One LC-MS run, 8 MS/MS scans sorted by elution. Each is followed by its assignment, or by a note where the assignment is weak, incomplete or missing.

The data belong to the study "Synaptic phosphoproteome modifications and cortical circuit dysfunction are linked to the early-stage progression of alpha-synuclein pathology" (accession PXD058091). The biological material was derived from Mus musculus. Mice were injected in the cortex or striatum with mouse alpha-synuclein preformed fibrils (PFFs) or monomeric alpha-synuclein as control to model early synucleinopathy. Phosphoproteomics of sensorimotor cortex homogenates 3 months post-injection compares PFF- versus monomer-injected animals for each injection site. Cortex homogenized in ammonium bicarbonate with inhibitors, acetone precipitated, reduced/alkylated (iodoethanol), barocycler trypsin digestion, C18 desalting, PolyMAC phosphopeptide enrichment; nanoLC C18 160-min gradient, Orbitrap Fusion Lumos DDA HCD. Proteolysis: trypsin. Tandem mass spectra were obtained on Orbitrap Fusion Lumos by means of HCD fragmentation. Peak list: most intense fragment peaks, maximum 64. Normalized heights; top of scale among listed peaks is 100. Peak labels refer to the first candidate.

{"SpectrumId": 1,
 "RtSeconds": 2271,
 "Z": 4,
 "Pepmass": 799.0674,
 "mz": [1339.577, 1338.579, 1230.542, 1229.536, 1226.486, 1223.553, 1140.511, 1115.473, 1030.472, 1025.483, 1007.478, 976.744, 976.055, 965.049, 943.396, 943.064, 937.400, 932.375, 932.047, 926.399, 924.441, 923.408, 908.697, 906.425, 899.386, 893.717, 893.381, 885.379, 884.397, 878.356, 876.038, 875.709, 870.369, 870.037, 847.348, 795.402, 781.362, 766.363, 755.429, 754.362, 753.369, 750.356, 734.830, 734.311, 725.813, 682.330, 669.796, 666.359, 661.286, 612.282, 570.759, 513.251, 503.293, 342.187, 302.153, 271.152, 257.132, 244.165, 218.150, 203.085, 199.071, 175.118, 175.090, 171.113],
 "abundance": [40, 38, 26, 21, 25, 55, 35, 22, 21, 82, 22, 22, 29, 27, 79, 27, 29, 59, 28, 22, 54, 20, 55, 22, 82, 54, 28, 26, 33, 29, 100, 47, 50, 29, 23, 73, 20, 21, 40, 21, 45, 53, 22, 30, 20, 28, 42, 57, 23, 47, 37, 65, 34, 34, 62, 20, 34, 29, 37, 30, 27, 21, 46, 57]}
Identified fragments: 218.150 [y2 +AK], 503.293 [y4 +RE], 666.359 [y5 +Y], 795.402 [y6 +E], 924.441 [y7 +E], 1025.483 [y8 +T], 513.251 [y8++], 1140.511 [y9 +D], 570.759 [y9++], 171.113 [b2 +GL], 302.153 [b3 +M], 906.425 [y7-H2O], 1007.478 [y8-H2O], 1223.553 [y10-H3PO4], 612.282 [y10-H3PO4++], 1338.579 [y11-H3PO4], 669.796 [y11-H3PO4++], 734.311 [y12-H3PO4++], 271.152 [GGR internal], 342.187 [AGGR internal], 1339.577 [y11-H3PO4 13C]
Call: GLMAGGRPEGQYS[+79.9663]EDEDT[+79.9663]DTEEYREAK, probability 0.75; alternatively GLMAGGRPEGQY[+79.9663]SEDEDT[+79.9663]DTEEYREAK, probability 0.15
Neutral mass: 3192.240 Da

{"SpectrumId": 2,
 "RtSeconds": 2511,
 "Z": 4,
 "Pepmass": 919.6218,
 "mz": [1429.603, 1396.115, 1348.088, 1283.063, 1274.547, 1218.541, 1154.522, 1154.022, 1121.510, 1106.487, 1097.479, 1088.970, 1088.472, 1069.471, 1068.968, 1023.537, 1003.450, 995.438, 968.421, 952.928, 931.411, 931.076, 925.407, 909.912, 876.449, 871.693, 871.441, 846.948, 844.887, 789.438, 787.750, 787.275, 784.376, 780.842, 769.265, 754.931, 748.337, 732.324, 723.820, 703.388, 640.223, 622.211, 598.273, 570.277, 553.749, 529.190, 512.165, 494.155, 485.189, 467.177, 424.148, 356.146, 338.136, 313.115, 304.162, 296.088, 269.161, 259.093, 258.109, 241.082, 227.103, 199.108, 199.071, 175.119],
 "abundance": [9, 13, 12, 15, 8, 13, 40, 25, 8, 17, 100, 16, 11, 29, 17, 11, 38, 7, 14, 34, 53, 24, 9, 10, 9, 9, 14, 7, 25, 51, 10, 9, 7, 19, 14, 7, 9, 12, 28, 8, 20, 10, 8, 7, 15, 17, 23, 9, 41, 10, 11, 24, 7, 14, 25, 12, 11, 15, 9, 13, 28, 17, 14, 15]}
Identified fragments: 175.119 [y1 +R], 304.162 [y2 +E], 1106.487 [y8], 553.749 [y8++], 723.820 [y11++ +PQD], 780.842 [y12++ +N], 844.887 [y13++ +K], 952.928 [y15++ +SE], 1003.450 [y16++ +T], 1068.968 [y17++ +M], 1097.479 [y18++ +G], 1154.022 [y19++ +I], 1218.541 [y20++ +E], 1283.063 [y21++ +E], 1396.115 [y23++ +PE], 931.076 [y23+++], 1088.472 [y8-H2O], 1429.603 [y11-NH3], 1088.970 [y18-NH3++], 1274.547 [y21-NH3++], 199.071 [b2-H3PO4], 787.275 [b7-H3PO4], 199.108 [EP-CO internal], 227.103 [EP internal], 241.082 [EE-H2O internal], 258.109 [QE internal], 259.093 [EE internal], 338.136 [EPE-H2O internal], 356.146 [EPE internal], 485.189 [EPEE internal], 598.273 [PEEEI internal], 931.411 [y23+++ 13C], 1069.471 [y17++ 13C], 1154.522 [y19++ 13C]
Call: ES[+79.9663]ESDQEPEEEIGMTSEKNPQDEQERMEER, probability 0.55; alternatively ESES[+79.9663]DQEPEEEIGMTSEKNPQDEQERMEER, probability 0.40
Neutral mass: 3674.458 Da

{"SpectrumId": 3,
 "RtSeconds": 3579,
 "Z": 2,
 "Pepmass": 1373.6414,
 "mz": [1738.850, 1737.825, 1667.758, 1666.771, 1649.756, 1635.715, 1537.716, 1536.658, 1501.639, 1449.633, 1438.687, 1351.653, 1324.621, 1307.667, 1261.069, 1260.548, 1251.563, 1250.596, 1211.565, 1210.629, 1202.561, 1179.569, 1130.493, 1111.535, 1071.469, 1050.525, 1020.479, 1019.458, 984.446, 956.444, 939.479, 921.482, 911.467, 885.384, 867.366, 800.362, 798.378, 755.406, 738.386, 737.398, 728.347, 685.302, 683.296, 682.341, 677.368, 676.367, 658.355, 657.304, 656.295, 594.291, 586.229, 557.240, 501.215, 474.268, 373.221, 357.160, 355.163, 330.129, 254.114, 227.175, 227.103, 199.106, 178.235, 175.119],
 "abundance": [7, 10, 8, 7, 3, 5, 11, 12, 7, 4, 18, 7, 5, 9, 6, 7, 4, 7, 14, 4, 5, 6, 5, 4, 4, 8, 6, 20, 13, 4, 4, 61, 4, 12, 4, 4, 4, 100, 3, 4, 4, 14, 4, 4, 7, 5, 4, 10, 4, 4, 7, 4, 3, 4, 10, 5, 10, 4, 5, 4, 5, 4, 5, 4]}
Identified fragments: 175.119 [y1 +R], 373.221 [y3 +PT], 474.268 [y4 +T], 658.355 [y6 +PS], 755.406 [y7 +P], 1019.458 [y9 +PS[+79.9663]], 1449.633 [y13], 1536.658 [y14 +S], 1635.715 [y15 +V], 1260.548 [y24++], 227.175 [b2 +LL], 911.467 [b9], 1111.535 [b11 +AE], 1210.629 [b12 +V], 737.398 [y7-H2O], 738.386 [y7-NH3], 921.482 [y9-H3PO4], 1050.525 [y10-H3PO4], 1130.493 [y10-H2O], 1179.569 [y11-H3PO4], 1250.596 [y12-H3PO4], 1351.653 [y13-H3PO4], 1438.687 [y14-H3PO4], 1666.771 [y16-H3PO4], 1737.825 [y17-H3PO4], 1211.565 [y24-H3PO4++], 1251.563 [y24-H2O++], 199.106 [TP internal], 227.103 [EP internal], 330.129 [AEE internal], 357.160 [PC[+57.0215]V internal], 557.240 [PC[+57.0215]VAE internal], 586.229 [PSSGPC[+57.0215] internal]
Call: LLPSSGPC[+57.0215]VAEVSTAEEPS[+79.9663]PPSTPTR, probability 0.99
Formula: C113H185N30O45PS; Neutral mass: 2745.268 Da

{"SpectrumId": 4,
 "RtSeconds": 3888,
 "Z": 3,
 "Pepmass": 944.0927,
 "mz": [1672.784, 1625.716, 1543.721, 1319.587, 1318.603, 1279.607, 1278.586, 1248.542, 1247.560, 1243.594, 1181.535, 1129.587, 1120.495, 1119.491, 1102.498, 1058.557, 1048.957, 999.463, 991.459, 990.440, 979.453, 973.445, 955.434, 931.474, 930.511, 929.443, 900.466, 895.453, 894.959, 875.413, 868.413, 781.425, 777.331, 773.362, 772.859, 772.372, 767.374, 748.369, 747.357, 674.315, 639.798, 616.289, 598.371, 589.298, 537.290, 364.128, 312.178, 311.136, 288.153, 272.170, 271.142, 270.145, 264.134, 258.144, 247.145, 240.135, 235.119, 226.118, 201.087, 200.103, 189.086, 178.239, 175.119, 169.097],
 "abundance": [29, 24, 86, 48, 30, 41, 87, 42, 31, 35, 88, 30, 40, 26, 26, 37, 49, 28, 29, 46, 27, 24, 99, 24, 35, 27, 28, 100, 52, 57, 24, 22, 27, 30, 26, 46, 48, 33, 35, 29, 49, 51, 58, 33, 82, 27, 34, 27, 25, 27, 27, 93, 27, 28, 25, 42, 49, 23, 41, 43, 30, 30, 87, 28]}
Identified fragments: 175.119 [y1 +R], 537.290 [y5], 767.374 [y7 +TE], 955.434 [y9 +GM], 1181.535 [y11 +PE], 1278.586 [y12 +P], 639.798 [y12++], 189.086 [b2 +TS], 288.153 [b3 +V], 674.315 [y13-H3PO4++], 1543.721 [y15-H3PO4], 772.372 [y15-H3PO4++], 1672.784 [y16-H3PO4], 270.145 [b3-H2O], 1279.607 [b26-H3PO4++], 1319.587 [b26-H2O++], 240.135 [LGS-H2O internal], 258.144 [LGS internal], 364.128 [PVS[+79.9663] internal]
Call: TSVLGSSEDAIEPVS[+79.9663]PPEGMTEPGHAR, probability 0.90
Formula: C115H185N32O47PS; Neutral mass: 2829.256 Da

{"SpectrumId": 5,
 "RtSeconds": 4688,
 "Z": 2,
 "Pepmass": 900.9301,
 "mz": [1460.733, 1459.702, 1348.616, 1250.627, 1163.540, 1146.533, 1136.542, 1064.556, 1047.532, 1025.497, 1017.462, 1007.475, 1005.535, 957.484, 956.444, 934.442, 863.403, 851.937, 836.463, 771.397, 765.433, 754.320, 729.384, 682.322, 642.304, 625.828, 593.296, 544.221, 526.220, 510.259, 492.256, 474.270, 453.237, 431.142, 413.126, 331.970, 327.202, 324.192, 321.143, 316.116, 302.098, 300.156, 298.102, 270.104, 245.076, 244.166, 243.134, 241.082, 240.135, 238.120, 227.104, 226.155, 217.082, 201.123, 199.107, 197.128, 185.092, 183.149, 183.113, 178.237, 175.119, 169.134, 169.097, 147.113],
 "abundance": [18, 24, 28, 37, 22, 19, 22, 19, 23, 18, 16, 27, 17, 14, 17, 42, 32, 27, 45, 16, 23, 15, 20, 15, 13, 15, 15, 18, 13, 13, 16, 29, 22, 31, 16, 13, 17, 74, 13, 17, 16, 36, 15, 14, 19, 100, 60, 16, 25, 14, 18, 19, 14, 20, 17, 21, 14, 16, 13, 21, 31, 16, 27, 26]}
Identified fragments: 147.113 [y1 +K], 244.166 [y2 +P], 863.403 [y6], 934.442 [y7 +A], 1047.532 [y8 +I], 1348.616 [y11 +GED], 324.192 [b3 +[-17.0265]-QVL], 453.237 [b4 +E], 510.259 [b5 +G], 754.320 [b7 +ED], 226.155 [y2-H2O], 327.202 [y3-H3PO4], 474.270 [y4-H3PO4], 682.322 [y5-H2O], 765.433 [y6-H3PO4], 836.463 [y7-H3PO4], 1250.627 [y11-H3PO4], 625.828 [y11-H3PO4++], 1459.702 [b13-H3PO4], 183.113 [a2], 851.937 [p-H3PO4++], 217.082 [ED-CO internal], 243.134 [LE internal], 245.076 [ED internal], 298.102 [EGE-H2O internal], 300.156 [LEG internal], 302.098 [GED internal], 316.116 [EGE internal], 431.142 [EGED internal]
Call: [-17.0265]-QVLEGEDIAYKFT[+79.9663]PK, probability 0.99
Formula: C80H122N17O28P; Neutral mass: 1799.846 Da

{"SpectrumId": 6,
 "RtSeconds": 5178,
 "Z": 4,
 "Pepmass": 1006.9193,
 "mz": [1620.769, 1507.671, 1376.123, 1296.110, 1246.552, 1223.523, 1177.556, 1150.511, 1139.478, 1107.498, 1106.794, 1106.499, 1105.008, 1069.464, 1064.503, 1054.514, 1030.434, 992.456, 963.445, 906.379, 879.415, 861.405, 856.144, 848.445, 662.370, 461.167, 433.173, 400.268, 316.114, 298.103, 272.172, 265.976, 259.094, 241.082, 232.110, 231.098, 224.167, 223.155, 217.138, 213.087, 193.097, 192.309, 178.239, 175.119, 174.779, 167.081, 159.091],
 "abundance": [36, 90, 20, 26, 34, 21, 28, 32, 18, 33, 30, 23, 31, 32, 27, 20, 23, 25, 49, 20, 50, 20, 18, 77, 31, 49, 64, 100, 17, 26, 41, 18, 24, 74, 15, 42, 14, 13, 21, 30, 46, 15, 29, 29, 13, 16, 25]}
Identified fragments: 175.119 [y1 +R], 272.172 [y2 +P], 400.268 [y3 +K], 662.370 [y5 +FD], 848.445 [y6 +W], 1064.503 [y8 +TD], 1507.671 [y12], 1620.769 [y13 +L], 879.415 [y14++ +H], 259.094 [b2 +EE], 316.114 [b3 +G], 241.082 [b2-H2O], 298.103 [b3-H2O], 461.167 [b4-H2O], 231.098 [a2], 159.091 [Imm-W]
Call: EEGYMLDDSHC[+57.0215]VVS[+79.9663]DSEAYHLGQEETDWFDKPR, probability 0.35; alternatively EEGYMLDDSHC[+57.0215]VVSDS[+79.9663]EAYHLGQEETDWFDKPR, probability 0.25; alternatively EEGYMLDDS[+79.9663]HC[+57.0215]VVSDSEAYHLGQEETDWFDKPR, probability 0.25
Neutral mass: 4023.648 Da

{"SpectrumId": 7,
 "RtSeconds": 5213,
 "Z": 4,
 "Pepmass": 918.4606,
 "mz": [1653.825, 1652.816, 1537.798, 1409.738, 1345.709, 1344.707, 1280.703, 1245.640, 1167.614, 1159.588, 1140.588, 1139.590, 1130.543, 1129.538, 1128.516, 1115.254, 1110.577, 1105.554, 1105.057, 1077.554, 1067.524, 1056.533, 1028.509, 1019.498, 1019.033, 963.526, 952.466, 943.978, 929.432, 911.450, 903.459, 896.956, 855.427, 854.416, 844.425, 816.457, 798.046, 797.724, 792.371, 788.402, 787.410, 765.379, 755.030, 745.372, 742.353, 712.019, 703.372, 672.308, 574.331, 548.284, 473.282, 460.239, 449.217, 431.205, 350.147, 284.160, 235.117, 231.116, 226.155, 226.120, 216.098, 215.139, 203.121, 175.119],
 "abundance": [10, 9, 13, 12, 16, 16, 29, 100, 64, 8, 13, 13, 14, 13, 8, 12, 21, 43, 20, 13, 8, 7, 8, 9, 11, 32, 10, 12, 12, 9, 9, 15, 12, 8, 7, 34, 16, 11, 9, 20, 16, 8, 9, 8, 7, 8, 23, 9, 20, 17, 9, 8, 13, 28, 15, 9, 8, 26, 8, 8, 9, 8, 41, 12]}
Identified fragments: 175.119 [y1 +R], 473.282 [y4 +GLQ], 574.331 [y5 +T], 703.372 [y6 +E], 816.457 [y7 +L], 963.526 [y8 +F], 1167.614 [y10 +GF], 1280.703 [y11 +L], 1409.738 [y12 +E], 1537.798 [y13 +Q], 1652.816 [y14 +D], 943.978 [y16++ +PH], 1056.533 [y19++ +GPA], 1105.057 [y20++ +P], 231.116 [b2 +VM], 1067.524 [b19++], 712.019 [b19+++], 797.724 [b21+++ +QE], 854.416 [b23+++ +LG], 952.466 [b25+++ +FF], 1019.498 [y18-NH3++], 1139.590 [b10-H3PO4], 203.121 [a2], 215.139 [LT internal], 216.098 [TN internal], 226.120 [GPA internal], 226.155 [PK internal], 235.117 [PH internal], 350.147 [PHD internal], 1105.554 [y20++ 13C], 1140.588 [b10-H3PO4 13C], 1653.825 [y14 13C]
Call: VMLTNIQNRS[+79.9663]PKPGPAPHDQELGFFLETGLQR, probability 0.85; alternatively VMLT[+79.9663]NIQNRSPKPGPAPHDQELGFFLETGLQR, probability 0.10
Formula: C159H253N46O50PS; Neutral mass: 3669.813 Da

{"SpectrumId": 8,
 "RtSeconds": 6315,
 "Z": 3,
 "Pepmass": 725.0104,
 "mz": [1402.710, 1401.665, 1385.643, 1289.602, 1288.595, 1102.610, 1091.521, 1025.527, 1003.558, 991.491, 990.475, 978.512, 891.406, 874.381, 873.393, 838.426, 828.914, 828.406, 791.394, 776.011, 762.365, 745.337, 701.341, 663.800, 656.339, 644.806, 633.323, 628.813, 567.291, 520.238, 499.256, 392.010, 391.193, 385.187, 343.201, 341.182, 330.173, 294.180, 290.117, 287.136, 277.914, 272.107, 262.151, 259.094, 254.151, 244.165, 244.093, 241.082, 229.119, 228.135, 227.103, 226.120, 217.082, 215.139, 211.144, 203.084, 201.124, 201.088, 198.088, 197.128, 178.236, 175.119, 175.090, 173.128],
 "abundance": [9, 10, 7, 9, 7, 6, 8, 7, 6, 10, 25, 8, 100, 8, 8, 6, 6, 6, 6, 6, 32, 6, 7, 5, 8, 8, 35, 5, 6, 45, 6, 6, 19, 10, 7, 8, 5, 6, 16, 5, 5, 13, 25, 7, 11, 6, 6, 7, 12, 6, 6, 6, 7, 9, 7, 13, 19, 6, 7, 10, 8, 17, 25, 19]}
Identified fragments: 175.119 [y1 +R], 262.151 [y2 +S], 391.193 [y3 +E], 520.238 [y4 +E], 633.323 [y5 +L], 762.365 [y6 +E], 891.406 [y7 +E], 990.475 [y8 +V], 1091.521 [y9 +T], 203.084 [b2 +AM], 290.117 [b3 +S], 745.337 [y6-NH3], 873.393 [y7-H2O], 874.381 [y7-NH3], 1288.595 [y11-H3PO4], 644.806 [y11-H3PO4++], 701.341 [y12-H3PO4++], 272.107 [b3-H2O], 385.187 [b4-H2O], 656.339 [b7-H2O], 175.090 [a2], 173.128 [SI-CO internal], 201.124 [SI internal], 217.082 [ES internal], 229.119 [VE internal], 241.082 [EE-H2O internal], 259.094 [EE internal], 1289.602 [y11-H3PO4 13C]
Call: AMSIASILT[+79.9663]NTVEELEESR, probability 0.85; alternatively AMSIAS[+79.9663]ILTNTVEELEESR, probability 0.10
Formula: C87H150N23O37PS; Neutral mass: 2172.009 Da